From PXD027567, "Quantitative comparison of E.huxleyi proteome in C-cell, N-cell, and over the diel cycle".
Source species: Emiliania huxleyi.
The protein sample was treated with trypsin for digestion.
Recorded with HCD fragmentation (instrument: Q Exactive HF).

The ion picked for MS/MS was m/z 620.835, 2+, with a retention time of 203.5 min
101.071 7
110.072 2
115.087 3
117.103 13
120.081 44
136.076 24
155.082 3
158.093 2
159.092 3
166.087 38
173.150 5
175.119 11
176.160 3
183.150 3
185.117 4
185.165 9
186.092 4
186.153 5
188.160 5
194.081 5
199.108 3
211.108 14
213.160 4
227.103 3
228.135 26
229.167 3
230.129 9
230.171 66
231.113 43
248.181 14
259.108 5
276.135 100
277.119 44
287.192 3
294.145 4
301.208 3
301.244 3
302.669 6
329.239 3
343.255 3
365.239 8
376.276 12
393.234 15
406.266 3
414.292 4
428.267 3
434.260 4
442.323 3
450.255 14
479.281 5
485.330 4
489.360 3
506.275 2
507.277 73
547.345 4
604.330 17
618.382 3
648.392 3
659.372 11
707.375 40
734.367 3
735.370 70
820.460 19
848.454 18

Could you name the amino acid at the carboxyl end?
F (phenylalanine).

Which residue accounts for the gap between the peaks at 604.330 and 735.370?
The difference is 131.040, which corresponds to methionine (M), residue mass 131.040.

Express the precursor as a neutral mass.
Result 1239.655 Da; calc: (m/z − 1.00728) × 2.

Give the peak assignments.
101.071 imm(Q), 120.081 imm(F), 136.076 imm(Y), 155.082 internal GP, 166.087 y(1), 185.165 internal IV-CO, 213.160 internal IV, 228.135 internal VQ, 230.171 cleaved tag, 276.135 y(2)-H2O, 277.119 y(2)-NH3, 294.145 y(2), 365.239 a(1), 393.234 b(1), 450.255 b(2), 479.281 a(3), 507.277 b(3), 604.330 b(4), 707.375 a(5), 735.370 b(5), 820.460 a(6), 848.454 b(6)

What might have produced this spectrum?
(+229.16)-YGGPMIVQF - firm